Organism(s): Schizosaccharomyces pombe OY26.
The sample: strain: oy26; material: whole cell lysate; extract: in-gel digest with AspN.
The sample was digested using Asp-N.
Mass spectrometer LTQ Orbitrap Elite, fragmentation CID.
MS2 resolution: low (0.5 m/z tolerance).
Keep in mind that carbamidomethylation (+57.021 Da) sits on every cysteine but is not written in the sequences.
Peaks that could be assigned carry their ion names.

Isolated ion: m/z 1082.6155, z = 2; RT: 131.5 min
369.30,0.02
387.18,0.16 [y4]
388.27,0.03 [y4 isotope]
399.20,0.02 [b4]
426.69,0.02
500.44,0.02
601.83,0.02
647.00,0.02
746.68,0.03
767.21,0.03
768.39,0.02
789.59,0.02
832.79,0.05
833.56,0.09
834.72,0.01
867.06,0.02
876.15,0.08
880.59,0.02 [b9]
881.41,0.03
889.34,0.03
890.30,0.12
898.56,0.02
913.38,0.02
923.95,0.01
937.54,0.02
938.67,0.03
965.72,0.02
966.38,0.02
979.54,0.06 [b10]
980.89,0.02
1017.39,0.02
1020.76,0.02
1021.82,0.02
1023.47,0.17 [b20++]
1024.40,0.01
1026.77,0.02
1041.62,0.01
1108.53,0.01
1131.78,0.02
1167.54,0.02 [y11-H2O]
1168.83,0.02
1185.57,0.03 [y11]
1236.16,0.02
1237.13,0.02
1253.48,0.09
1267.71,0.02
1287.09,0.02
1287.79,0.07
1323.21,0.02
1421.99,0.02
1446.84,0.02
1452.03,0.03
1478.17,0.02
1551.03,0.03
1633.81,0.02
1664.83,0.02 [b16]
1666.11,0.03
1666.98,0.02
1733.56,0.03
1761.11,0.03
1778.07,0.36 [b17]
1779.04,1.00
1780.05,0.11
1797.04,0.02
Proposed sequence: DLAVLALAIVKQGEQDIPGLT
Match confidence: confident, 99%
Modifications: none
Elemental formula: C97H166N24O31
Error: +0.6 ppm
Intensity explained: 26%
Bond coverage: 6 of 20
Organism: Schizosaccharomyces pombe
Precursor neutral mass: 2163.216 Da
Stretches of unproven order: D1-V4, L5-I9, K11-D16, P18-L20